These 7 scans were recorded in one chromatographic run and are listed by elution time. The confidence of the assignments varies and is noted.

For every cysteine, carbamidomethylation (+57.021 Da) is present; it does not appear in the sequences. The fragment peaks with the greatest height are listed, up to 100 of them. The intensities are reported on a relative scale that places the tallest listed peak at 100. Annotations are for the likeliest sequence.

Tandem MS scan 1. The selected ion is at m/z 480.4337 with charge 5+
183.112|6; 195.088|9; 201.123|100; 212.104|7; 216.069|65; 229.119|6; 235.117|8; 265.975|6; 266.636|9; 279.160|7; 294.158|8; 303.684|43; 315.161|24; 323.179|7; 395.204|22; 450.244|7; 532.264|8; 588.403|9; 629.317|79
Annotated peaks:
m/z 395.204: y3 +YGR
m/z 532.264: y4 +H
m/z 266.636: y4^2
m/z 629.317: y5 +P
m/z 315.161: y5^2
m/z 229.119: b2 +DL
m/z 201.123: a2
m/z 195.088: GH internal
m/z 212.104: PN internal
m/z 294.158: VGH internal
Leading candidate: DLVGHGVGPTMHEEPNVPHYGR
Conf.: 60%

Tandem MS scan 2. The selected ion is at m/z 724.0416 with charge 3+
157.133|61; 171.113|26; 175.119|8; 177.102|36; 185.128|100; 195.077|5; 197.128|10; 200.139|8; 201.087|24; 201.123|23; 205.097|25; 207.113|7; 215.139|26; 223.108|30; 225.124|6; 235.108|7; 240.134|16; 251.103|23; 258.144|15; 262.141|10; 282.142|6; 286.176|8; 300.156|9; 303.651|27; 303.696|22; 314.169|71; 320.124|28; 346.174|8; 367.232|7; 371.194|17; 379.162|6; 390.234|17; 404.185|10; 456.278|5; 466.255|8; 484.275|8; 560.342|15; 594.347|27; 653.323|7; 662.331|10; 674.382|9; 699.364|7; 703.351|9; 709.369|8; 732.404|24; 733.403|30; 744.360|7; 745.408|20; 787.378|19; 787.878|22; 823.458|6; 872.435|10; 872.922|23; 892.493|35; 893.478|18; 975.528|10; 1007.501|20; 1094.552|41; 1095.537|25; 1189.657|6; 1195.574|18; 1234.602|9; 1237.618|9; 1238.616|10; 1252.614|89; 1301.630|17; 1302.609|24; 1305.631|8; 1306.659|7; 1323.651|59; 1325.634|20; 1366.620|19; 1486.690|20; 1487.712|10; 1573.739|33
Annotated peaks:
m/z 262.141: y2 +DK
m/z 390.234: y3 +K
m/z 560.342: y5 +GL
m/z 674.382: y6 +N
m/z 745.408: y7 +A
m/z 892.493: y8 +F
m/z 1007.501: y9 +D
m/z 1094.552: y10 +S
m/z 1195.574: y11 +T
m/z 1252.614: y12 +G
m/z 1323.651: y13 +A
m/z 662.331: y13^2
m/z 1486.690: y14 +Y
m/z 1573.739: y15 +S
m/z 787.378: y15^2
m/z 872.435: y17^2 +GI
m/z 185.128: b2 +IA
m/z 314.169: b3 +E
m/z 484.275: b5 +IG
m/z 975.528: b10
m/z 1234.602: y12-18
m/z 1305.631: y13-18
m/z 653.323: y13-18^2
m/z 157.133: a2
m/z 286.176: a3
m/z 456.278: a5
m/z 171.113: IG internal
m/z 201.087: AE internal
m/z 201.123: IS internal
m/z 207.113: YA-28 internal
m/z 223.108: SY-28 internal
m/z 235.108: YA internal
m/z 240.134: GIS-18 internal
m/z 251.103: SY internal
m/z 258.144: GIS internal
m/z 282.142: EIG-18 internal
m/z 300.156: EIG internal
m/z 371.194: AEIG internal
m/z 379.162: SYAG internal
m/z 787.878: y15^2 isotope
Leading candidate: IAEIGISYAGTSDFANGLKDK
Conf.: 99%

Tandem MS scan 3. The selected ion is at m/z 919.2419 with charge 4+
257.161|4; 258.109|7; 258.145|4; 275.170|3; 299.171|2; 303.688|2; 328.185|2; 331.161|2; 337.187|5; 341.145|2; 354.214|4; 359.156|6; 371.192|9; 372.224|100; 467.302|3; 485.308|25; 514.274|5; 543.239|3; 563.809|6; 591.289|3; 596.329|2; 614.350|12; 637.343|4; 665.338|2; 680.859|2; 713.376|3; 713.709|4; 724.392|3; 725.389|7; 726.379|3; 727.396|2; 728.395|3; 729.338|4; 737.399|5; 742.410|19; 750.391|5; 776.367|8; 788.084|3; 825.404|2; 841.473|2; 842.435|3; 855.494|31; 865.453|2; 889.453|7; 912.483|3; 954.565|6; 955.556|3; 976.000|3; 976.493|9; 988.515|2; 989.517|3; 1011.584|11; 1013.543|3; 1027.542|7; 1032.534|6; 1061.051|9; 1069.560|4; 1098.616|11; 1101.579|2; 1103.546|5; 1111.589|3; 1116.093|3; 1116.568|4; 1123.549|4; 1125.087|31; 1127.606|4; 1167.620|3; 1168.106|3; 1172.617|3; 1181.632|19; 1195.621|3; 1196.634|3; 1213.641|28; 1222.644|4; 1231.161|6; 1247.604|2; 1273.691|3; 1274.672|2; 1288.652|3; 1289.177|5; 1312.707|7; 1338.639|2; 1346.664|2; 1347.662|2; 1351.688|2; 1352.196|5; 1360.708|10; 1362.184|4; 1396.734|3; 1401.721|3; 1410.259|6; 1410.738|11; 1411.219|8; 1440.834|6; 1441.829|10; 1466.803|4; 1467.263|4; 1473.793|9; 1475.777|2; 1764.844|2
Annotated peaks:
m/z 275.170: y2 +QK
m/z 372.224: y3 +P
m/z 614.350: y5 +EI
m/z 742.410: y6 +Q
m/z 855.494: y7 +I
m/z 954.565: y8 +V
m/z 1011.584: y9 +G
m/z 1098.616: y10 +S
m/z 1213.641: y11 +D
m/z 1312.707: y12 +V
m/z 1274.672: y23^2
m/z 485.308: b4
m/z 841.473: b8
m/z 1027.542: b10 +AD
m/z 514.274: b10^2
m/z 563.809: b11^2 +V
m/z 637.343: b12^2 +F
m/z 1360.708: b13 +S
m/z 680.859: b13^2
m/z 1473.793: b14 +L
m/z 737.399: b14^2
m/z 976.000: b18^2
m/z 1032.534: b19^2 +L
m/z 1061.051: b20^2 +G
m/z 1125.087: b21^2 +Q
m/z 750.391: b21^3
m/z 1181.632: b22^2 +L
m/z 788.084: b22^3
m/z 1231.161: b23^2 +V
m/z 1101.579: b31^3
m/z 257.161: y2-18
m/z 258.145: y2-17
m/z 354.214: y3-18
m/z 724.392: y6-18
m/z 725.389: y6-17
m/z 1195.621: y11-18
m/z 467.302: b4-18
m/z 728.395: b14-18^2
m/z 1116.568: b21-17^2
m/z 1172.617: b22-18^2
m/z 1222.644: b23-17^2
m/z 1351.688: b26-18^2
m/z 1352.196: b26-17^2
m/z 1401.721: b27-17^2
m/z 258.109: QE internal
m/z 299.171: QLG internal
m/z 328.185: LVD internal
m/z 331.161: STAA internal
m/z 359.156: TAAD internal
m/z 371.192: IQE internal
m/z 543.239: PSTAAD internal
m/z 591.289: PHDQL internal
m/z 1196.634: y11-18 isotope
Leading candidate: IKKDPSTAADVFSLPHDQLGQLVDSGVIQEIPQK
Conf.: 99%

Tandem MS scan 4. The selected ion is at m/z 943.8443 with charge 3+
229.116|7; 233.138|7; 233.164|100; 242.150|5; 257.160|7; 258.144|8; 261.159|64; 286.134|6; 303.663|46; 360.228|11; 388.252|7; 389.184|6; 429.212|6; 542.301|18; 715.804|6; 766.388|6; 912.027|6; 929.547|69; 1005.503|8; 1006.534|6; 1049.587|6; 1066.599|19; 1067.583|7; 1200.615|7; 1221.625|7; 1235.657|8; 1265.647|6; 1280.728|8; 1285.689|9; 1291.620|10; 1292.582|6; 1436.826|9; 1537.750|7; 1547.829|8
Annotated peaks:
m/z 388.252: y3 +IQK
m/z 929.547: y8
m/z 1066.599: y9 +H
m/z 1280.728: y11 +TL
m/z 1436.826: y13 +GV
m/z 1049.587: y18^2
m/z 1235.657: y22^2
m/z 261.159: b2 +FI
m/z 360.228: b3 +V
m/z 1265.647: b11
m/z 1221.625: b22^2
m/z 257.160: y2-18
m/z 258.144: y2-17
m/z 766.388: b14-18^2
m/z 233.164: a2
m/z 242.150: IQ internal
m/z 429.212: PSML internal
m/z 542.301: PSMLL internal
Leading candidate: FIVADADYLKEQGVTLHPSMLLIQK
Conf.: 90%

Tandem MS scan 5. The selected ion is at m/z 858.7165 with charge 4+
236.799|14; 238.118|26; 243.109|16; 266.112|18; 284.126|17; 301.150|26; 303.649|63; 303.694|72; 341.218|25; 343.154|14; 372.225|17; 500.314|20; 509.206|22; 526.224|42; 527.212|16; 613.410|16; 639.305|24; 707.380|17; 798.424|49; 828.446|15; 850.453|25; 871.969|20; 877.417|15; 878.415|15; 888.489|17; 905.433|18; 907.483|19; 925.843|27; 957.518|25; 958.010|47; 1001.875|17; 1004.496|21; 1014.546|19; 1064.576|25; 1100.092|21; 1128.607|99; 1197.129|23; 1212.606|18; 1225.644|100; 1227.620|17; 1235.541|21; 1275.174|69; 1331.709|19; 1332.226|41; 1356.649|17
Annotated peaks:
m/z 707.380: y12^2
m/z 957.518: y17^2
m/z 1064.576: y19^2 +TL
m/z 1100.092: y20^2 +A
m/z 1128.607: y21^2 +G
m/z 1197.129: y22^2 +H
m/z 798.424: y22^3
m/z 1225.644: y23^2 +G
m/z 1275.174: y24^2 +V
m/z 850.453: y24^3
m/z 1331.709: y25^2 +I
m/z 925.843: y26^3 +L
m/z 284.126: b3-18
m/z 526.224: b5-18
m/z 527.212: b5-17
m/z 639.305: b6-18
m/z 243.109: QN internal
m/z 301.150: TAQ internal
m/z 341.218: NIL internal
Leading candidate: ETAQNILIVGHGATLTASIQTLLGCEPAQLRR
Conf.: 90%

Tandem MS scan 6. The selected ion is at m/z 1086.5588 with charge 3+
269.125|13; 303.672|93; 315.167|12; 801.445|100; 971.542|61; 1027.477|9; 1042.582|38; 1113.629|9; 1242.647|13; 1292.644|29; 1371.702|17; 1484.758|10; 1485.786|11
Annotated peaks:
m/z 801.445: y7
m/z 971.542: y9 +GL
m/z 1042.582: y10 +A
m/z 1113.629: y11 +A
m/z 1242.647: y12 +E
m/z 1371.702: y13 +E
m/z 1484.758: y14 +L
m/z 315.167: b3 +SIN
Leading candidate: SINATINLDAYEHIAFLEEAAGLPETVSLR
Conf.: 60%

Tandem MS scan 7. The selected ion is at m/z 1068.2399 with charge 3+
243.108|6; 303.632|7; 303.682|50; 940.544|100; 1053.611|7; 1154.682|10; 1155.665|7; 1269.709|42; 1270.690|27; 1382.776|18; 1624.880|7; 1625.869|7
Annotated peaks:
m/z 940.544: y8
m/z 1053.611: y9 +L
m/z 1154.682: y10 +T
m/z 1269.709: y11 +D
m/z 1382.776: y12 +I
m/z 1624.880: y14 +NQ
m/z 243.108: NQ internal
m/z 1625.869: y14 isotope
Leading candidate: TILESFASSSLESLINQIDTLPELEALIR
Conf.: 60%

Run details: This one is from Streptococcus mutans serotype C. Recorded for this sample: material: cytoplasmic membrane; medium: Terleckyj defined medium; genotype: wild type. Proteins were cut into peptides with trypsin. The mass spectrometer used for acquisition was Q Exactive HF.